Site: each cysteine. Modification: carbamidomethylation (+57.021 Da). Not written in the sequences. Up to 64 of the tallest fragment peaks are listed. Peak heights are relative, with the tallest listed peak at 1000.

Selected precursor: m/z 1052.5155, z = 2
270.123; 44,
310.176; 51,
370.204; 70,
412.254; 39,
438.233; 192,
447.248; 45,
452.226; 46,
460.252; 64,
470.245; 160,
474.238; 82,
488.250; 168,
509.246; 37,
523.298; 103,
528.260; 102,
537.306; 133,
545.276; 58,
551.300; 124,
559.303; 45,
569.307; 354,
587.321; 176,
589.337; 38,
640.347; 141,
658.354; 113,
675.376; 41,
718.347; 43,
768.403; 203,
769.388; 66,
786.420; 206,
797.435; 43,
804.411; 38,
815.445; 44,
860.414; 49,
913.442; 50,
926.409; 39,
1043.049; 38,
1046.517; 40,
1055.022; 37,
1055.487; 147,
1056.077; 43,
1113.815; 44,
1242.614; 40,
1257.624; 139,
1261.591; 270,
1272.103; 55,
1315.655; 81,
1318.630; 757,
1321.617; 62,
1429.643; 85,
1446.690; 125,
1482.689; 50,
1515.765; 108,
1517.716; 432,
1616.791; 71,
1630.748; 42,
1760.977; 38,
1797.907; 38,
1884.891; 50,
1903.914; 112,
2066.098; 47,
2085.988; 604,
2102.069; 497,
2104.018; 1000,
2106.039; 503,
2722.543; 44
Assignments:
y2	310.176
y3	438.233
y4	537.306
y10	1261.591
y11	1318.630
y12	1446.690
y13	1517.716
y14	1616.791
y16	1903.914
b4	488.250
b5	587.321
b6	658.354
b7	786.420
y12-17	1429.643
b4-18	470.245
b5-18	569.307
b6-18	640.347
b7-18	768.403
b7-17	769.388
precursor	2104.018
int SWTV	474.238
Shortlist:
1. LSWTVAQGPFDSFMVQYK	very strong
PTMs: none | Formula: C99H142N22O27S | Calculated mass: 2103.0135 Da | Precursor mass error: +1.4 ppm | Explained intensity: 56% | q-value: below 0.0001 | Protein: Tenascin-X (TNXB, P22105) | Location: 1279-1296 | Taxon: Homo sapiens | Measured neutral mass: 2103.016 Da | Residues the ladder does not order: L1-S2, W3-T4, P9-M14, Y17-K18

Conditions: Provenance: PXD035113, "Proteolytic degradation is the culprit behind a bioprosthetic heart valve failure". The sample is from Homo sapiens. The proteins underwent trypsin digestion. Measured on maXis.